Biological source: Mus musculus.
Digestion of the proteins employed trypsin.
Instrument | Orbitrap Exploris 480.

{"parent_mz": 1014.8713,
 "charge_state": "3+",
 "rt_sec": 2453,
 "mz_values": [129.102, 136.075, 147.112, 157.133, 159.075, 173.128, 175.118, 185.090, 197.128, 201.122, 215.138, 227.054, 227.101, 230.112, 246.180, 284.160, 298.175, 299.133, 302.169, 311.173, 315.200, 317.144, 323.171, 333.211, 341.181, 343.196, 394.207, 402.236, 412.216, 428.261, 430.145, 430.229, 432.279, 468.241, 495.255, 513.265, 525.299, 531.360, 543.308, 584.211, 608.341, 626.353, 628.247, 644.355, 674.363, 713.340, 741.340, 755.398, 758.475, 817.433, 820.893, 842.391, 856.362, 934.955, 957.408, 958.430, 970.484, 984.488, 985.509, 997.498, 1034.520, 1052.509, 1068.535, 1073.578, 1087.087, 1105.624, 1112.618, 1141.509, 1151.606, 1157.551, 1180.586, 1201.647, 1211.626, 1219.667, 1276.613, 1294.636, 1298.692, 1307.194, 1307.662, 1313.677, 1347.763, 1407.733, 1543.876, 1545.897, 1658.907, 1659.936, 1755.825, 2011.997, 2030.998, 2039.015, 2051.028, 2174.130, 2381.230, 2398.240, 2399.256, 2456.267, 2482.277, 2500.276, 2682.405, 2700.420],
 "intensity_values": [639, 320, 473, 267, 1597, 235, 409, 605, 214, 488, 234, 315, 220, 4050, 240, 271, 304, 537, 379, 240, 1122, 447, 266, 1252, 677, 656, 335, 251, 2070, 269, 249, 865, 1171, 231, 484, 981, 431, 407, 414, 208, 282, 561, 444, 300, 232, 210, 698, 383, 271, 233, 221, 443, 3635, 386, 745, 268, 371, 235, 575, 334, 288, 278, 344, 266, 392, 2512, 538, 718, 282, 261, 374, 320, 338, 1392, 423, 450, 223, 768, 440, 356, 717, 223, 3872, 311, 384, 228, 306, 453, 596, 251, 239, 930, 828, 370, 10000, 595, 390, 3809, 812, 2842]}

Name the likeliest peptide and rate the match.
TGAISLTPEGSQELDPVKNPSYNLVVSVK
How sure: almost certain
Alternatives: n/a

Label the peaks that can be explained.
  129.102 y1-H2O
  136.075 imm(Y)
  147.112 y1
  159.075 b2
  173.128 internal IS-CO
  185.090 internal PS
  197.128 internal PV
  201.122 internal IS
  215.138 internal LT
  227.101 internal PE
  230.112 b3
  246.180 y2
  284.160 internal SLT-H2O
  299.133 internal NPS
  302.169 internal SLT
  315.200 y3-H2O
  333.211 y3
  343.196 b4
  402.236 a5
  412.216 b5-H2O
  430.229 b5
  432.279 y4
  525.299 b6-H2O
  531.360 y5
  543.308 b6
  626.353 b7-H2O
  644.355 b7
  758.475 y7
  1087.087 y20++
  1105.624 y10
  1151.606 y21++
  1201.647 y11-H2O
  1219.667 y11
  1298.692 y24-NH3++
  1307.194 y24++
  1347.763 y12
  1543.876 y14
  1658.907 y15
  2381.230 y22-H2O
  2399.256 y22
  2482.277 y23-H2O
  2500.276 y23
  2682.405 y25-H2O
  2700.420 y25

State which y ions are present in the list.
y1, y2, y3, y4, y5, y7, y10, y11, y12, y14, y15, y20, y21, y22, y23, y24 and y25.